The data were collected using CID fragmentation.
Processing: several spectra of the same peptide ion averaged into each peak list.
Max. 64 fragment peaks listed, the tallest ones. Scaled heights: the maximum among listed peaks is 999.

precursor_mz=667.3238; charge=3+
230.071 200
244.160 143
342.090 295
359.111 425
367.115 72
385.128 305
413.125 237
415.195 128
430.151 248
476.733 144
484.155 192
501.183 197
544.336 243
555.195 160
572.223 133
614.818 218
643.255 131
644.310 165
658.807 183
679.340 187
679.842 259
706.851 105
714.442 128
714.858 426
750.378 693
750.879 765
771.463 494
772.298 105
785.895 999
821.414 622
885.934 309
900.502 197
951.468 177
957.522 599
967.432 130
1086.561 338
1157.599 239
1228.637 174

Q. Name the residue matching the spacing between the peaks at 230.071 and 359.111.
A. For a gap of 129.040, the match is glutamate (E), with residue mass 129.043.

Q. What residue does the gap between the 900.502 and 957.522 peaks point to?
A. A difference of 57.020 is observed; it matches glycine (G), residue mass 57.021.

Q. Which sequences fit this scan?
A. DNEAAAAEAAEGEGAVATKPK (99%)

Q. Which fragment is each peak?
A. y17^2 785.895 | y16^2 iso1 750.879 | y16^2 750.378 | y18^2 821.414 | y10 957.522 | y8 771.463 | y15^2 714.858 | b3 359.111 | y11 1086.561 | y19^2 885.934 | b3-NH3 342.090 | y14^2 iso1 679.842 | b4 430.151 | y5 544.336 | y12 1157.599 | b4-NH3 413.125 | y13^2 614.818 | b2 230.071 | b5 501.183 | y9 900.502 | b5-NH3 484.155 | y14^2 679.340 | y13 1228.637 | b6-NH3 555.195 | y2 244.160 | b6 572.223 | b7 643.255 | y7 714.442 | b8 772.298

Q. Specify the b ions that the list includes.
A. b2, b3, b4, b5, b6, b7 and b8.